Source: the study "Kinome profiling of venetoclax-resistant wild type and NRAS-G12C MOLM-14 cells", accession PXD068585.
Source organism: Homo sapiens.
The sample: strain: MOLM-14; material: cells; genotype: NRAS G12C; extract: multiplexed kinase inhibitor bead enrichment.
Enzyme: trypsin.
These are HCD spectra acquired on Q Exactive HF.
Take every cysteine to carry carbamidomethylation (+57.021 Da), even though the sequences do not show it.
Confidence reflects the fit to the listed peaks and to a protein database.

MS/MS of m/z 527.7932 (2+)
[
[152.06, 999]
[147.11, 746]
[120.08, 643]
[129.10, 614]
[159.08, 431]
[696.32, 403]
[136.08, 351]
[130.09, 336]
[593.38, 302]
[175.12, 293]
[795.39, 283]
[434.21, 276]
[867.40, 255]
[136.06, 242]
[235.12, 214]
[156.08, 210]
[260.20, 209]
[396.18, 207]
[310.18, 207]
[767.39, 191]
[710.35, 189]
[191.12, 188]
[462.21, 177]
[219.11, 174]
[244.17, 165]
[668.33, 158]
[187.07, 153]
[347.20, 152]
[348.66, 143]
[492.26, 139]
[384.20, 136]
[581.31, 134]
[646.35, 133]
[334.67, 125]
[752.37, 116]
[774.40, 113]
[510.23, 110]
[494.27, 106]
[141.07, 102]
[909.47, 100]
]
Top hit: [Gln->pyro-Glu]-QVNHPHVIK
Reliability: very strong, 99%
Alternative assignments: none in contention
Mods: cyclisation to pyroglutamate on the N-terminus
Elemental formula: C48H75N15O12
Calculated mass: 1053.5720 Da
Matched intensity: 38%
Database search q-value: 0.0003
Source protein: Proto-oncogene tyrosine-protein kinase receptor Ret (RET, P07949)
Taxon: Homo sapiens
Neutral mass: 1053.572 Da
Fragment ions: y1-H2O = 129.10, y1-NH3 = 130.09, y1 = 147.11, y2 = 260.20, b6(2+) = 348.66, a4 = 434.21, b4 = 462.21, y5 = 593.38, a6 = 668.33, b6 = 696.32, a7 = 767.39, b7 = 795.39